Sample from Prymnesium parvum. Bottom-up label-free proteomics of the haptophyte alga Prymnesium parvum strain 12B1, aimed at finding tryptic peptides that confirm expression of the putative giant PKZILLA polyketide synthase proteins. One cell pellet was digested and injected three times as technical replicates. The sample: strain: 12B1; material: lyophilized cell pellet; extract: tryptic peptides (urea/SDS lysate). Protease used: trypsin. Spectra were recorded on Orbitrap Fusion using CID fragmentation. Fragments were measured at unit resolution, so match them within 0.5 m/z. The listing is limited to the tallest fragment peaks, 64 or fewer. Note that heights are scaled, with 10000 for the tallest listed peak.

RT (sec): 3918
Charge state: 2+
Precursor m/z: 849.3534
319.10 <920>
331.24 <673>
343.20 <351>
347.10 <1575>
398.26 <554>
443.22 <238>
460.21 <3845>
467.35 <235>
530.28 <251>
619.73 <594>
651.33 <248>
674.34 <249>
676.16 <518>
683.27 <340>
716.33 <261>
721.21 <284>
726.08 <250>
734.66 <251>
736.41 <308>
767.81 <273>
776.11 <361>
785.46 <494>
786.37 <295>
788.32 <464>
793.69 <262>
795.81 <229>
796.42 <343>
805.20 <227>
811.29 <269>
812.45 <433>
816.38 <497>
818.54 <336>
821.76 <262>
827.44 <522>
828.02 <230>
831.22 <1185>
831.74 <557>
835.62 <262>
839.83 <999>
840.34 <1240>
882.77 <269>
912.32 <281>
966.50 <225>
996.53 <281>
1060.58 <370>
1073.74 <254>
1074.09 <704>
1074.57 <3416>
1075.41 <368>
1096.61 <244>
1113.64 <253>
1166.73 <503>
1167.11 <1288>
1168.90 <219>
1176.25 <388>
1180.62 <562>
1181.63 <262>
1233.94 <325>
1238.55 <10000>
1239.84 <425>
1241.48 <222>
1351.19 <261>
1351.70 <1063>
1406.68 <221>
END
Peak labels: 651.33 is y6+; 912.32 is y8+ +C[Carbamidomethyl]T; 1238.55 is y11+ +PTQ; 1351.70 is y12+ +L; 347.10 is b2+ +C[Carbamidomethyl]W; 460.21 is b3+ +L; 319.10 is a2+; 840.34 is p-H2O++
Potential peptides:
- C[Carbamidomethyl]WLPTQC[Carbamidomethyl]TC[Carbamidomethyl]ASEGK - 90%
Calculated mass: 1696.7007 Da
Share of listed intensity explained: 43%
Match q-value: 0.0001
From protein: Uncharacterized protein (AB1Y20_015292, A0AB34K044)
Residues: 74-87
Species: Prymnesium parvum